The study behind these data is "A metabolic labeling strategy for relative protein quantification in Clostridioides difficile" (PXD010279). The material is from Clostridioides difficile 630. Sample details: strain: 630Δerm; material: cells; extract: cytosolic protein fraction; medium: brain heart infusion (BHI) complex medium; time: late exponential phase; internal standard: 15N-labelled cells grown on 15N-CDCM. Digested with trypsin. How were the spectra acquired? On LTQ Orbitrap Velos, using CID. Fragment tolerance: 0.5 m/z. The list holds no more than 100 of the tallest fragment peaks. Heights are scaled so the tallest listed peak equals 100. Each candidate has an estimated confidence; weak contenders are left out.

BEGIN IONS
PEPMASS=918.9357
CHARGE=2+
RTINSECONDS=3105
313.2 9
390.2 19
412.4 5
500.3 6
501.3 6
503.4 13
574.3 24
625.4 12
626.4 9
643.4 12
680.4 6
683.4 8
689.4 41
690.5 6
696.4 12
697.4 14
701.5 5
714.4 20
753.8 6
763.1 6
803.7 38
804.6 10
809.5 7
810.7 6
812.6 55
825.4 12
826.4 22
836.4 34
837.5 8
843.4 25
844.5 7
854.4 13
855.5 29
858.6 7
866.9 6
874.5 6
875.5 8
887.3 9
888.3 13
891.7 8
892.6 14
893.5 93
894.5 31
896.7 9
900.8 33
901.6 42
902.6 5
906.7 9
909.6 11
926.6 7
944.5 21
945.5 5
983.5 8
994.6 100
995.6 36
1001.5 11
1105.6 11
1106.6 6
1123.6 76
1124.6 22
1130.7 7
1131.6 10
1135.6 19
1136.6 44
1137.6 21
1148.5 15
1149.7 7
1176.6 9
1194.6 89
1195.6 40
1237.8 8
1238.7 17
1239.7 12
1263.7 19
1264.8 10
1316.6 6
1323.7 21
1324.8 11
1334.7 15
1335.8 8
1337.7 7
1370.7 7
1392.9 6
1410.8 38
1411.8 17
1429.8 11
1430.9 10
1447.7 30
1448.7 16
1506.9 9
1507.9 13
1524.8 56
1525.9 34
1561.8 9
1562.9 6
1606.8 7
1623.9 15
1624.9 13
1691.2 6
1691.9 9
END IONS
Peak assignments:
* 994.6 = y9
* 893.5 = y8
* 1194.6 = y11
* 1123.6 = y10
* 1524.8 = y14
* 812.6 = y15++
* 689.4 = y6
* 1195.6 = y11 M+1
* 1410.8 = y13
* 995.6 = y9 M+1
* 836.4 = y7
* 1525.9 = y14 M+1
* 894.5 = y8 M+1
* 1447.7 = b14
* 843.4 = b8
* 574.3 = y5
* 1124.6 = y10 M+1
* 826.4 = b8-NH3
* 1323.7 = y12
* 944.5 = b9
* 714.4 = b7
* 390.2 = y3
* 1263.7 = b12
* 1411.8 = y13 M+1
* 1448.7 = b14 M+1
* 1334.7 = b13
* 1623.9 = y15
* 1148.5 = b11
* 697.4 = b7-NH3
* 503.4 = y4
* 1624.9 = y15 M+1
* 696.4 = b7-H2O
* 825.4 = b8-H2O
* 625.4 = b6-H2O
* 643.4 = b6
* 1105.6 = y10-H2O
* 1001.5 = b10
* 1429.8 = b14-H2O
* 1324.8 = y12 M+1
* 1131.6 = b11-NH3
* 1264.8 = b12 M+1
* 1430.9 = b14-H2O M+1
* 1561.8 = b15
* 313.2 = b3
* 1176.6 = y11-H2O
* 1335.8 = b13 M+1
* 875.5 = y8-H2O
* 837.5 = y7 M+1
* 983.5 = b10-H2O
* 1606.8 = y15-NH3
* 1130.7 = b11-H2O
* 844.5 = b8 M+1
* 926.6 = b9-H2O
* 1149.7 = b11 M+1
* 763.1 = y14++
* 690.5 = y6 M+1
* 1562.9 = b15 M+1
* 1316.6 = b13-H2O
* 945.5 = b9 M+1
Call: NVVNSEAETGFDALNEK
Conf.: 99%
Modified residues: none; Calculated mass: 1835.8537 Da; Precursor mass error: +1.7 ppm; Intensity explained: 72%; Source protein: Chaperonin GroEL (groEL, Q18CT5); Protein's organism: Clostridioides difficile; Precursor neutral mass: 1835.857 Da; Peptide ends: one end was not made by the enzyme; Order not shown by the fragments: N1-V2, E16-K17